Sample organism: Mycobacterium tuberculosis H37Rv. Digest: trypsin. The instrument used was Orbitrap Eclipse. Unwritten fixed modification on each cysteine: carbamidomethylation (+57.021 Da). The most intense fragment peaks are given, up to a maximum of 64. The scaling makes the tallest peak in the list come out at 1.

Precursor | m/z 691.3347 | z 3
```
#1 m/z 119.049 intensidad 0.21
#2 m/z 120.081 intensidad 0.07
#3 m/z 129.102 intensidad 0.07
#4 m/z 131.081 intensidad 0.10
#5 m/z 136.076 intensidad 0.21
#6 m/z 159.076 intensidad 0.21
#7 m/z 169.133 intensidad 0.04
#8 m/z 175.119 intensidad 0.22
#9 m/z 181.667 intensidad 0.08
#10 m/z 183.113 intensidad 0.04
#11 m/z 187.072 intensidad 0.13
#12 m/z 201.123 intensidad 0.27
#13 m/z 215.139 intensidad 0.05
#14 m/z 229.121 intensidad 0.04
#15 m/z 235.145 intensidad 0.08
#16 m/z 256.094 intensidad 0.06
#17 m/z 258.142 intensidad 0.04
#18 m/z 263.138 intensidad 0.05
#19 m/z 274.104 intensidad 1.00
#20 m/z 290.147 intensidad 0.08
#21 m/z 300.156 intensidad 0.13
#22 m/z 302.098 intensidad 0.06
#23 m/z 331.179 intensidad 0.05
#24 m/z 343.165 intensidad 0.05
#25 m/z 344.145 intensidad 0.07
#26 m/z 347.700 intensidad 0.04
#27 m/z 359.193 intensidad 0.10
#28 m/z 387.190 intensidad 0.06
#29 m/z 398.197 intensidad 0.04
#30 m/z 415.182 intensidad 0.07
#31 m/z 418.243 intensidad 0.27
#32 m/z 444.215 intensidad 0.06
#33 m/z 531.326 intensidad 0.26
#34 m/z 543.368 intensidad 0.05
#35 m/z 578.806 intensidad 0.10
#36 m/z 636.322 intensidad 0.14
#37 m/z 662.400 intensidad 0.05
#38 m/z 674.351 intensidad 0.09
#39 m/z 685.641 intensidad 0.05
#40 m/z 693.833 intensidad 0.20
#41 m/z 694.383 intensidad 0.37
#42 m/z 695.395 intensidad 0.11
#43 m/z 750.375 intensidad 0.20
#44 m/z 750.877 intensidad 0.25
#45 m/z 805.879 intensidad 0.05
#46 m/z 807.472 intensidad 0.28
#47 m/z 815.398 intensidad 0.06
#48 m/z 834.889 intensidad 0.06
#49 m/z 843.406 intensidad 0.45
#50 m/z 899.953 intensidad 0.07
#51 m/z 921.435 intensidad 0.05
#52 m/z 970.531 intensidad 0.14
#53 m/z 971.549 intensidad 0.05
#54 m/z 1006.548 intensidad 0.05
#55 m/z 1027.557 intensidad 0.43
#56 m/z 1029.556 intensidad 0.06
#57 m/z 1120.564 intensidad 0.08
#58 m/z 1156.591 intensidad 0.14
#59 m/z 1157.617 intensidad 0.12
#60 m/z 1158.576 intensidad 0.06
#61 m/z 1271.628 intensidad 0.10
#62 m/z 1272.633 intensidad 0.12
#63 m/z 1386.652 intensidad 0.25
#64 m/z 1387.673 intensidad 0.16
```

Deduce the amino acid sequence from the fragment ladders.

The 3+ precursor ion, m/z 691.3347, has neutral mass 2070.982 Da.

y ladder as read from the C-terminus, with water plus a proton (19.018) as the base:
y1 175.119: +156.101 = R
y2 290.147: +115.028 = D
y3 418.243: +128.096 = K
y4 531.326: +113.083 = L/I
y5 694.383: +163.057 = Y
y6 807.472: +113.089 = L/I
y7 970.531: +163.059 = Y
y8 1027.557: +57.026 = G
y9 1156.591: +129.034 = E
y10 1271.628: +115.037 = D
y11 1386.652: +115.024 = D
MH+ minus the last y ion: 685.34 = a gap that this step does not resolve

b ions: N-terminus first, starting mass one proton (1.007):
b2 159.076: +158.069 = a gap that could be A + S, or G + T
b3 274.104: +115.028 = D
b4 387.190: +113.086 = L/I
b5 444.215: +57.025 = G

Joining the ladders at b 444.215 and y 1386.652: 242.13 = a gap that could be E + L/I, or K + N

What the steps support is <158.069>DLG<242.13>DDEGYLYLKDR; they leave the rest open. L = Leu or Ile.

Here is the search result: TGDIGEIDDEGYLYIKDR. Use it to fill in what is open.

158.069 Da is TG, whose residues add up to 158.069.
242.13 Da is EI, whose residues add up to 242.127.
Peptide mass: 2070.975 Da (calculated).

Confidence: confident
Assignments:
131.081 a2
136.076 imm(Y)
159.076 b2
175.119 y1
187.072 int GE
201.123 int DI-CO
229.121 int DI
256.094 b3-H2O
274.104 b3
290.147 y2
300.156 int IGE
302.098 int DEG
343.165 int GDIG
344.145 int IDD
347.700 y5^2
359.193 a4
387.190 b4
415.182 int DIGE
418.243 y3
444.215 b5
531.326 y4
578.806 y9^2
636.322 y10^2
693.833 y11^2
694.383 y5
750.375 y12^2
750.877 y12^2 isotope
805.879 y13-H2O^2
807.472 y6
834.889 y14-NH3^2
843.406 y14^2
899.953 y15^2
970.531 y7
1027.557 y8
1156.591 y9
1271.628 y10
1272.633 y10 isotope
1386.652 y11